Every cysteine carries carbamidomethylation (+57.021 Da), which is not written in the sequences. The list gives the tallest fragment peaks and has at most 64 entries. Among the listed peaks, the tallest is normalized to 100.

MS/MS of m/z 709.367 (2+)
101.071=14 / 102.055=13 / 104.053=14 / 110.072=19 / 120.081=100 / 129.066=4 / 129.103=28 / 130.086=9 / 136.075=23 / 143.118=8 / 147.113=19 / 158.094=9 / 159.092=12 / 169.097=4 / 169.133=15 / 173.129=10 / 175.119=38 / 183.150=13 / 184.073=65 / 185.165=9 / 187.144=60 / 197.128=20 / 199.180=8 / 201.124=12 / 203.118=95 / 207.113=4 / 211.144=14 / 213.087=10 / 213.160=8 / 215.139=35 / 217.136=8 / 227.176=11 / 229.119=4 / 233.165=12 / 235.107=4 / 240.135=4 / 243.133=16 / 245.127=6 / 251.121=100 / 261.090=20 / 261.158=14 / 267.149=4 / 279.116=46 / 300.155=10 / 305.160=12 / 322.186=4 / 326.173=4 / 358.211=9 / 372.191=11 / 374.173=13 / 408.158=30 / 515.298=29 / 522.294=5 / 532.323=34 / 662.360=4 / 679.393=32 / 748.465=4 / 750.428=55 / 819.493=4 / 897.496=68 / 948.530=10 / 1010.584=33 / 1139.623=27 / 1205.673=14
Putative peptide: FMELFAFPLFR [99%]
Modified residues: none
Theoretical neutral mass: 1416.7264 Da
Matched intensity: 59%
Backbone bonds with an ion: 8 of 10
From protein: Phosphodiesterase (acon-2, U9W570)
Residues: 564-574
Precursor neutral mass: 1416.719 Da
Order not fixed by the main ion series: F1-M2, P8-L9
Peak identities: 102.055 -> Imm-E | 104.053 -> Imm-M | 120.081 -> Imm-F | 158.094 -> y1-NH3 | 175.119 -> y1 | 183.150 -> internal PL-CO | 211.144 -> internal PL | 215.139 -> internal EL-CO | 233.165 -> internal LF-CO | 243.133 -> internal EL | 245.127 -> internal FP | 251.121 -> a2 | 261.090 -> internal ME | 261.158 -> internal LF | 279.116 -> b2 | 305.160 -> y2-NH3 | 322.186 -> y2 | 358.211 -> internal FPL | 374.173 -> internal MEL | 408.158 -> b3 | 515.298 -> y4-NH3 | 532.323 -> y4 | 662.360 -> y5-NH3 | 679.393 -> y5 | 750.428 -> y6 | 897.496 -> y7 | 1010.584 -> y8 | 1139.623 -> y9

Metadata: The sample was obtained from Neurospora crassa. Experimental condition: strain: FGSC 2489; genotype: wild type; medium: Vogel's salts, pre-grown on 2% sucrose; treatment: glucomannodextrins; dose: 2 mM; time: 2 minute. Cleavage enzyme: trypsin. These spectra were measured on Q Exactive.